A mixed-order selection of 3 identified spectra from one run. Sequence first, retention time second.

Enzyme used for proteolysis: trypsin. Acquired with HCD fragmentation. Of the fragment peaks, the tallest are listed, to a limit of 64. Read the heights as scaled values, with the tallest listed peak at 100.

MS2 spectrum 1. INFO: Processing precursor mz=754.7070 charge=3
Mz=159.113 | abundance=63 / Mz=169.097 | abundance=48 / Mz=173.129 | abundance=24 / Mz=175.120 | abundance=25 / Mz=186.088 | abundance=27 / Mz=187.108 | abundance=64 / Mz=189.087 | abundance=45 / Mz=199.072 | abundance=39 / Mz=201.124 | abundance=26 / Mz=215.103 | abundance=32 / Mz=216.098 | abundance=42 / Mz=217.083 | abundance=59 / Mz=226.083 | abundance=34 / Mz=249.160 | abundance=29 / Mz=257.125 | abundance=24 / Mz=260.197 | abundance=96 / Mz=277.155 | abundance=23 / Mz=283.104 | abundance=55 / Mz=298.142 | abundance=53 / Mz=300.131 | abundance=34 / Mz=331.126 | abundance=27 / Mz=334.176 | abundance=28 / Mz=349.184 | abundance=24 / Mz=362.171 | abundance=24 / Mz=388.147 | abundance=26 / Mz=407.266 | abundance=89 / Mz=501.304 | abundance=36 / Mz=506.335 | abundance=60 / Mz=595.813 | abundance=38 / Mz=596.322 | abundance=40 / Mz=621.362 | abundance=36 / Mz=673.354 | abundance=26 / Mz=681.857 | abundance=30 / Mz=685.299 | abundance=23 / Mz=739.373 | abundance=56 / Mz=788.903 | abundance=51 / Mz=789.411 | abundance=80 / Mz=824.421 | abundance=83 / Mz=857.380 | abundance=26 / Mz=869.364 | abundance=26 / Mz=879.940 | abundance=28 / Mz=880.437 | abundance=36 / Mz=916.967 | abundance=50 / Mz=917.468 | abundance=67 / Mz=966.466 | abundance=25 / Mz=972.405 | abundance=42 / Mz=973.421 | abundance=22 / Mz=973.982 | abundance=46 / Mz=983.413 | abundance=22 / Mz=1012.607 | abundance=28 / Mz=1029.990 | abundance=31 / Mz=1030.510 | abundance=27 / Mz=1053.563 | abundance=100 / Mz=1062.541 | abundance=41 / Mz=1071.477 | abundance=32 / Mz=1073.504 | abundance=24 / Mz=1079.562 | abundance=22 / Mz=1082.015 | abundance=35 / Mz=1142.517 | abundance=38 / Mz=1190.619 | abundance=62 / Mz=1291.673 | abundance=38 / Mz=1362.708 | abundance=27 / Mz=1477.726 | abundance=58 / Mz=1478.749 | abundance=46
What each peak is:
- 159.113: a2
- 169.097: b2-H2O
- 186.088: GQ internal
- 187.108: b2
- 189.087: SE-CO internal
- 199.072: SE-H2O internal
- 215.103: VD internal
- 217.083: SE internal
- 257.125: GQA internal
- 260.197: y2
- 298.142: b3-H2O
- 300.131: NGQ internal
- 331.126: SEN internal
- 362.171: FVD internal
- 388.147: SENG internal
- 407.266: y3
- 506.335: y4
- 595.813: y10++
- 621.362: y5
- 681.857: y12++
- 739.373: y13++
- 788.903: y14++
- 789.411: y14++ M+1
- 824.421: y15++
- 879.940: y16-NH3++
- 880.437: y16-NH3++ M+1
- 916.967: y17++
- 917.468: y17++ M+1
- 973.982: y18++
- 1029.990: y19-NH3++
- 1053.563: y9
- 1073.504: y20-NH3++
- 1082.015: y20++
- 1190.619: y10
- 1291.673: y11
- 1362.708: y12
- 1477.726: y13
Ranked matches:
1. VSENGQAVDATHGEFVDVFLK: 99%
RT: 59.2 min

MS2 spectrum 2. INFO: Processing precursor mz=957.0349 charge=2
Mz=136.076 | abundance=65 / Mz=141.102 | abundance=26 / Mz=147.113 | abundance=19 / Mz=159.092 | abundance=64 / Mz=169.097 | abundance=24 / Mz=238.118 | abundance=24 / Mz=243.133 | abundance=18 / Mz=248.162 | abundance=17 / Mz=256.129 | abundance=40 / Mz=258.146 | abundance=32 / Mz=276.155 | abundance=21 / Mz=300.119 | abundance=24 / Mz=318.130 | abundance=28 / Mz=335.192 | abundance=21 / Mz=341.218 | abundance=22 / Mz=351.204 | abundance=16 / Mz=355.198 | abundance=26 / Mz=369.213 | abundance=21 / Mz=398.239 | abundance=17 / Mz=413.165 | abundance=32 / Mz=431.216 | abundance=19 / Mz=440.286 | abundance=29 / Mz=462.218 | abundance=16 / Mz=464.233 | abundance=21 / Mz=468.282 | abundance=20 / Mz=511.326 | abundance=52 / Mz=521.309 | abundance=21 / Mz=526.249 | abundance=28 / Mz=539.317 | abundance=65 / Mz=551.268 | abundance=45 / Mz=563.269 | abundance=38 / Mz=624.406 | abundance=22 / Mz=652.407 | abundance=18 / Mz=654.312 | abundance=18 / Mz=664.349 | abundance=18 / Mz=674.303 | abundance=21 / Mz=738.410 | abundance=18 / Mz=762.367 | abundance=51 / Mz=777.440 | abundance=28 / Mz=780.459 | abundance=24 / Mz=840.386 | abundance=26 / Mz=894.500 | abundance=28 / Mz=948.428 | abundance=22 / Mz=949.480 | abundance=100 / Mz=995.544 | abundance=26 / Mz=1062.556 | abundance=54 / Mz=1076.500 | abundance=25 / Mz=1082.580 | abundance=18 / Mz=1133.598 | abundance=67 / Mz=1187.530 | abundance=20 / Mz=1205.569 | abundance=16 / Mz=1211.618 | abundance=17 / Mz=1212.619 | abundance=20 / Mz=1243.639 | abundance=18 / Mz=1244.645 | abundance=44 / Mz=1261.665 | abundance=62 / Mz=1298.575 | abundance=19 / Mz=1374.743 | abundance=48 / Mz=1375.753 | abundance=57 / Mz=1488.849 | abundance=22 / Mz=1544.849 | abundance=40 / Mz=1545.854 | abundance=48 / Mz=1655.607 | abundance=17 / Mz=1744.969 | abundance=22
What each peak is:
- 141.102: a2
- 147.113: y1
- 169.097: b2
- 238.118: b3-H2O
- 248.162: y2
- 256.129: b3
- 258.146: SLG internal
- 300.119: EST-H2O internal
- 318.130: EST internal
- 335.192: y3
- 341.218: a4
- 351.204: b4-H2O
- 355.198: PSLG internal
- 369.213: b4
- 464.233: y4
- 468.282: PSLGL internal
- 511.326: a6
- 521.309: b6-H2O
- 539.317: b6
- 551.268: y5
- 624.406: a7
- 652.407: b7
- 664.349: y6
- 777.440: y7
- 780.459: b8
- 949.480: y9
- 1062.556: y10
- 1133.598: y11
- 1243.639: y12-H2O
- 1244.645: y12-NH3
- 1261.665: y12
- 1374.743: y13
- 1375.753: y13 M+1
- 1544.849: y15
- 1545.854: y15 M+1
- 1744.969: y17
Ranked matches:
1. APSLGLIQALGDILSESTK: 99%
RT: 98.4 min

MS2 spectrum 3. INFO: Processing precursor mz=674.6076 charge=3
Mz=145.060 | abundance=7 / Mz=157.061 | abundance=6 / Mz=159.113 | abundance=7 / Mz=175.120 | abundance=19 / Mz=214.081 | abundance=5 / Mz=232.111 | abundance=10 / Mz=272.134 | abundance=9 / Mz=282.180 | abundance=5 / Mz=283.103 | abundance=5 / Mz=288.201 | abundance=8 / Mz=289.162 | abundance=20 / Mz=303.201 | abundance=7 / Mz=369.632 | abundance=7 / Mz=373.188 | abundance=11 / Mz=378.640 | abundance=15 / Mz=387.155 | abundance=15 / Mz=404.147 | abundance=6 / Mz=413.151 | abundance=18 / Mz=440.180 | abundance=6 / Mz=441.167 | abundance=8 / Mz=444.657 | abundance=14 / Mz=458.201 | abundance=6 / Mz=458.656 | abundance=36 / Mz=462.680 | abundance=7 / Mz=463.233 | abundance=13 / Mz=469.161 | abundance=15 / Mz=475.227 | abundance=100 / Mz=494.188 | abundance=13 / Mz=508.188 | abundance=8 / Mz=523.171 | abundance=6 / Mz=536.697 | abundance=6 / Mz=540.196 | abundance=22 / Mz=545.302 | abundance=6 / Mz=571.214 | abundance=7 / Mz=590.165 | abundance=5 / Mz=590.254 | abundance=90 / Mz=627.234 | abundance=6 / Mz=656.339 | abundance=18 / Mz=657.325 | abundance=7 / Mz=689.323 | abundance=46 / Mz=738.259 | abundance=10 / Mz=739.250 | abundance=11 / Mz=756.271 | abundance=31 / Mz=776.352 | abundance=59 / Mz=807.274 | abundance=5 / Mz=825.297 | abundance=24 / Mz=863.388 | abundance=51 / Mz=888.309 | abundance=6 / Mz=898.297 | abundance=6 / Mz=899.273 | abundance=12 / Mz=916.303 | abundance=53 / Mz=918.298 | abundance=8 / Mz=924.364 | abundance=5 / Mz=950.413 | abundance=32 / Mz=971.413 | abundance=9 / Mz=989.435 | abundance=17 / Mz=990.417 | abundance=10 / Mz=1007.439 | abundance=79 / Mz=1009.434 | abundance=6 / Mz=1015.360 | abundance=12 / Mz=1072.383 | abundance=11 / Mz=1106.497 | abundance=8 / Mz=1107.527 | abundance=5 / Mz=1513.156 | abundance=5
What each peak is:
- 145.060: GS internal
- 175.120: y1
- 272.134: y2-NH3
- 289.162: y2
- 369.632: b7-H2O++
- 378.640: b7++
- 441.167: a4
- 458.201: y4-NH3
- 458.656: b8++
- 469.161: b4
- 475.227: y4
- 508.188: b9++
- 523.171: b5-NH3
- 536.697: b10++
- 540.196: b5
- 571.214: b11-H2O++
- 590.254: y5
- 627.234: b6
- 689.323: y6
- 738.259: b7-H2O
- 739.250: b7-NH3
- 756.271: b7
- 776.352: y7
- 863.388: y8
- 888.309: a8
- 898.297: b8-H2O
- 899.273: b8-NH3
- 916.303: b8
- 924.364: b18++
- 950.413: y9
- 989.435: y10-H2O
- 990.417: y10-NH3
- 1007.439: y10
- 1015.360: b9
- 1072.383: b10
- 1106.497: y11
Ranked matches:
1. C[Carbamidomethyl]NGHASEC[Carbamidomethyl]VGSSSVDGENR: 99%
RT: 11.8 min